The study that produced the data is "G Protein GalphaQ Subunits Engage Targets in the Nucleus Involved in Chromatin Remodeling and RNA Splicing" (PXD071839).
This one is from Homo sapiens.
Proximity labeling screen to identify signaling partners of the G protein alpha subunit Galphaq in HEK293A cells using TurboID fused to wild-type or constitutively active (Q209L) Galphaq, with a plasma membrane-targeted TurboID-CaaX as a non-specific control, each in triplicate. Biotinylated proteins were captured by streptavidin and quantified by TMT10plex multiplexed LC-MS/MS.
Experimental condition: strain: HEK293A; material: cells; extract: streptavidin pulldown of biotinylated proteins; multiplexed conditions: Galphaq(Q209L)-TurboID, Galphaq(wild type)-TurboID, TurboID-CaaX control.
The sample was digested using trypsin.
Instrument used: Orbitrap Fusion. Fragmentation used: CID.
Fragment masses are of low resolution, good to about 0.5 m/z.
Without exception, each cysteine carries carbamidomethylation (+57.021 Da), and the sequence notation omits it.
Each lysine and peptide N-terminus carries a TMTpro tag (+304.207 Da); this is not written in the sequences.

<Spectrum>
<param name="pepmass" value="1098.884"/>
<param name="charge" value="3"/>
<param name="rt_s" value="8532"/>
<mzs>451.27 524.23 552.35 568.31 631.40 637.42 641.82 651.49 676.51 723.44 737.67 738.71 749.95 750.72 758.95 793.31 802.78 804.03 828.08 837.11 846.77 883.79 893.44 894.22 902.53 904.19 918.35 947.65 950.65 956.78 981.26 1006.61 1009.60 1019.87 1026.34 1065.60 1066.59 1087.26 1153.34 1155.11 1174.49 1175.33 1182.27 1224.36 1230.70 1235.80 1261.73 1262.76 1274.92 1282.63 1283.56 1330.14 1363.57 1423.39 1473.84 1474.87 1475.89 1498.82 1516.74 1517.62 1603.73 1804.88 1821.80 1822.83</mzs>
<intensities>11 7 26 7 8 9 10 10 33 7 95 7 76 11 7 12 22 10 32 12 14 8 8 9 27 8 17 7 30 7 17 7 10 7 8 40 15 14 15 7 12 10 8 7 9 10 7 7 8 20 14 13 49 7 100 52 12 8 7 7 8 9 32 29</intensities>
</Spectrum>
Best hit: QFDEESLESFSSMPDPVDPTTVTK
Chance of being right: 99%
PTMs: only the fixed ones | Share of listed intensity explained: 56% | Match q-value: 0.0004 | Protein: Pericentriolar material 1 protein (PCM1, Q15154) | Residues: 1252-1275 | Observed mass: 3293.630 Da | Order not fixed by the main ion series: Q1-E8, S9-F10, S12-M13, P14-D15, P16-V17, P19-T21
Assignments:
y(11)	1473.84
y(11)^2+	737.67
y(11) isotope	1474.87
b(22)-H2O^2+ or b(22)-NH3^2+	1363.57
y(7)	1065.60
b(13)	1821.80
y(6)	950.65
b(13) isotope	1822.83
b(13)-H2O^2+	902.53
y(2)	552.35
b(8)	1282.63
y(7) isotope	1066.59
b(8) isotope	1283.56
y(13)^2+	846.77
b(12)-H2O^2+	837.11
y(1)	451.27
y(3)	651.49
b(8)^2+	641.82
b(11)	1603.73
y(9)^2+	631.40
y(9)	1261.73
b(10)	1516.74
b(10) isotope	1517.62
b(10)^2+	758.95